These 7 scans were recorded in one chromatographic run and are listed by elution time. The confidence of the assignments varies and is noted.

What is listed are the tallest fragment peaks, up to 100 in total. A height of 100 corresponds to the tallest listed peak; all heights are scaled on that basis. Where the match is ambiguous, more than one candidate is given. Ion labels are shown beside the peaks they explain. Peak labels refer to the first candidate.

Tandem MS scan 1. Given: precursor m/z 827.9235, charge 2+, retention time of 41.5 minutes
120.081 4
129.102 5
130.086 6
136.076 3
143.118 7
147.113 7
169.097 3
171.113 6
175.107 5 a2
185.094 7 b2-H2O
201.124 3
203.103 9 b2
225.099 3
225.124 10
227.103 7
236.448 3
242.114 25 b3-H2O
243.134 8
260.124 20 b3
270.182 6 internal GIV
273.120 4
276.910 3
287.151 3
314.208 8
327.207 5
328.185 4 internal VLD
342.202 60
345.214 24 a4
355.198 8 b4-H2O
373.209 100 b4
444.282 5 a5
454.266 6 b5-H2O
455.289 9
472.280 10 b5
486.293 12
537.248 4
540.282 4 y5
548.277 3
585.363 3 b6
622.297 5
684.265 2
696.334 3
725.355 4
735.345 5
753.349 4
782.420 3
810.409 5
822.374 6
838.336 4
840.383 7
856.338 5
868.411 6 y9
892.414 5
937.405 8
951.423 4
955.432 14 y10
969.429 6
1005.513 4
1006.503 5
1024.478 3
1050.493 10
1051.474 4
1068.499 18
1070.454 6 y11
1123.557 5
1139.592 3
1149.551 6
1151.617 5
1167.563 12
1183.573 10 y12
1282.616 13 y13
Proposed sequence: TTGIVLDSGDGVSHTVP
Assignment confidence: 99%

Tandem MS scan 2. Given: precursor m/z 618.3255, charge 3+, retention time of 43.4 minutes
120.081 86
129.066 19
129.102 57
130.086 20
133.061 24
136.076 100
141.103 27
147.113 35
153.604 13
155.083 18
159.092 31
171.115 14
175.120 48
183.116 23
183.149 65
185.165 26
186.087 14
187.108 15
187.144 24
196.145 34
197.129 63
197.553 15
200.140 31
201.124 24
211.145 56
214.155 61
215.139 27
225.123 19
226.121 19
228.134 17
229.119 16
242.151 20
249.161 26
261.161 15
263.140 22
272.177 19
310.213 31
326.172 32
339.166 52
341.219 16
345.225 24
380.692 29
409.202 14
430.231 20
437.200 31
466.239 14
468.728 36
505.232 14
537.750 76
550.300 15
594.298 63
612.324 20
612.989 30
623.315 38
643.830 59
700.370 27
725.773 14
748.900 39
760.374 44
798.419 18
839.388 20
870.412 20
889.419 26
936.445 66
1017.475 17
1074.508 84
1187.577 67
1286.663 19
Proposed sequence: unidentified

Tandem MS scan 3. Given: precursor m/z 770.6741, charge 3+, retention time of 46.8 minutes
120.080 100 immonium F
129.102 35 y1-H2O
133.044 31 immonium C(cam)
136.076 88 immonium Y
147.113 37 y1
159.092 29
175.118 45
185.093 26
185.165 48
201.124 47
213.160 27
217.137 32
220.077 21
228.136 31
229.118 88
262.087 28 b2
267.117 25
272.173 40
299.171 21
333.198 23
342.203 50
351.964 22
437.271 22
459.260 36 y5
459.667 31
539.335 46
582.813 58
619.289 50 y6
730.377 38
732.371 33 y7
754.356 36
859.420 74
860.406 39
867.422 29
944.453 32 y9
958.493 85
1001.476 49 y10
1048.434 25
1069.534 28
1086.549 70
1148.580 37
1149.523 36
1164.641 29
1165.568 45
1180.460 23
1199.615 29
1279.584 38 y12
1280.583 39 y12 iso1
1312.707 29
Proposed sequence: M[Oxidation]NGDSPYHIMFGPDIC[Carbamidomethyl]GPGTK
Assignment confidence: 90%

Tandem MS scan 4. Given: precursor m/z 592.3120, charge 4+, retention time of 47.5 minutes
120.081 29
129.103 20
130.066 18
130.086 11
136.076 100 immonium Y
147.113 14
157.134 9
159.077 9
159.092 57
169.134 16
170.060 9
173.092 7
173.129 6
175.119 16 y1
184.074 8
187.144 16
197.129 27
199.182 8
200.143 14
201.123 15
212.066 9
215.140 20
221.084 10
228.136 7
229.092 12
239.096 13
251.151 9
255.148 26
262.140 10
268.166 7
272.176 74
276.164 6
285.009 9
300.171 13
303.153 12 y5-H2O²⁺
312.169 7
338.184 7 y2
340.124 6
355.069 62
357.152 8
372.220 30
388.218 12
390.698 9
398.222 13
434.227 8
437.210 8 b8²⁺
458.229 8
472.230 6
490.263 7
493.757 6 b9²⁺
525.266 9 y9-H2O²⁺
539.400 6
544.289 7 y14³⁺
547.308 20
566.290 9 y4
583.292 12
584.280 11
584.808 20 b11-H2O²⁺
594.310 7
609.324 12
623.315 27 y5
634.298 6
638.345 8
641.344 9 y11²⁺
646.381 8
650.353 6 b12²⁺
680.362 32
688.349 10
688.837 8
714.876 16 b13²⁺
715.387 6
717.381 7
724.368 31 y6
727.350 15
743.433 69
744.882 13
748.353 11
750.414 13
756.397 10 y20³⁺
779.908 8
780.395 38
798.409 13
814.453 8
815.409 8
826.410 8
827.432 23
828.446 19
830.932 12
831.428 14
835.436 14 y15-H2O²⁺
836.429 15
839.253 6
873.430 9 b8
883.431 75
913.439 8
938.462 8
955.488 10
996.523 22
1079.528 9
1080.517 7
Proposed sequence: VLHEAEGHIVTLETLTGEVYR
Assignment confidence: 99%

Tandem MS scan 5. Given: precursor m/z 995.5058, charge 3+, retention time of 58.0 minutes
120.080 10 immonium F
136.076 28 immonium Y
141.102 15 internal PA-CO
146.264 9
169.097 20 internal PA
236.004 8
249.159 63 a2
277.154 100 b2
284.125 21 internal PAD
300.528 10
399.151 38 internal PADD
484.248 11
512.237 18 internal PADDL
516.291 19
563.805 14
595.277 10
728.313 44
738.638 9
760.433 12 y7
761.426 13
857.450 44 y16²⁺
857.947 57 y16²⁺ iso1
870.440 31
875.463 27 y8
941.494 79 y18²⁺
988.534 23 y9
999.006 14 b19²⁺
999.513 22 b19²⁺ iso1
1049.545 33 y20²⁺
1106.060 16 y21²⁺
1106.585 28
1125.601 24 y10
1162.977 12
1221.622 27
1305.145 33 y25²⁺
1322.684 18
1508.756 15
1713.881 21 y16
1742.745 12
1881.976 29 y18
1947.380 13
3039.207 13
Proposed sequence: IYVPADDLTDPAPATTFAHLDANTVLSR
Assignment confidence: 90%

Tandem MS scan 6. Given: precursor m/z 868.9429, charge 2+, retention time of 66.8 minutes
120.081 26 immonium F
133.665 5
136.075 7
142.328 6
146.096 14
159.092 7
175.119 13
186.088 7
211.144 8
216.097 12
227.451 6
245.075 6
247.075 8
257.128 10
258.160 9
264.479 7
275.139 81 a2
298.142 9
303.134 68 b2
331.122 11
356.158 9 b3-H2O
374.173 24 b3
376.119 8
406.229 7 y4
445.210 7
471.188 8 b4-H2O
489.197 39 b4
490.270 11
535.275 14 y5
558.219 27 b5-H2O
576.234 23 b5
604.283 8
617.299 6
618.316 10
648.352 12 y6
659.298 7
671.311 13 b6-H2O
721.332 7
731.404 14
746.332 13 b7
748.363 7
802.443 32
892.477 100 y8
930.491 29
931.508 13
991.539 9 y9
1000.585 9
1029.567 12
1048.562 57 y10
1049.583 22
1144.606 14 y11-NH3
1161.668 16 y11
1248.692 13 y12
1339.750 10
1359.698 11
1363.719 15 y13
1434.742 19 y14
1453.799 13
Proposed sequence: [Delta:H(2)C(2)]-EFADSLGVPFLETSAK
Assignment confidence: 90%

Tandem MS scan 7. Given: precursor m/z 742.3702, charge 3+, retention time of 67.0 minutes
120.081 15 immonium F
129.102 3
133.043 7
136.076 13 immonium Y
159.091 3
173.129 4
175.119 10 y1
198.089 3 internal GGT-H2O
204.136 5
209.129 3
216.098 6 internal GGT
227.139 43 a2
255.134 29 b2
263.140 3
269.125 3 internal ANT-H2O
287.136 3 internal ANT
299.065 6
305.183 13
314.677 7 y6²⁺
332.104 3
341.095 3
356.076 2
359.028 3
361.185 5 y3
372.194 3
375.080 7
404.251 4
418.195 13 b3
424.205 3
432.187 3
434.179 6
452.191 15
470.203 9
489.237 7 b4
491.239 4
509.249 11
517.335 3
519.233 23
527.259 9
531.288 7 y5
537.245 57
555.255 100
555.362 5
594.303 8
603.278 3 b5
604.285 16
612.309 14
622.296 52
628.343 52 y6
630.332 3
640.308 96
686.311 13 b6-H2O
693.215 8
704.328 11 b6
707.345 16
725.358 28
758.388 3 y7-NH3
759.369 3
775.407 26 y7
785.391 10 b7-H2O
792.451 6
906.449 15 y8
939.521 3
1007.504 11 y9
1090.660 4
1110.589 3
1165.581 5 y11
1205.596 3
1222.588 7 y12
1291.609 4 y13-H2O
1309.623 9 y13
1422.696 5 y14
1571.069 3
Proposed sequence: [Delta:H(2)C(2)]-DLYANTVLSGGTTMFPGIADR
Assignment confidence: 80%

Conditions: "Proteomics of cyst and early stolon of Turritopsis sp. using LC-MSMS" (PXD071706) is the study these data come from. The sample: organism: Turritopsis sp; material: early stolon; treatment: mechanical injury. Proteolytic enzyme: trypsin. Acquisition details: instrument LTQ Orbitrap, fragmentation HCD.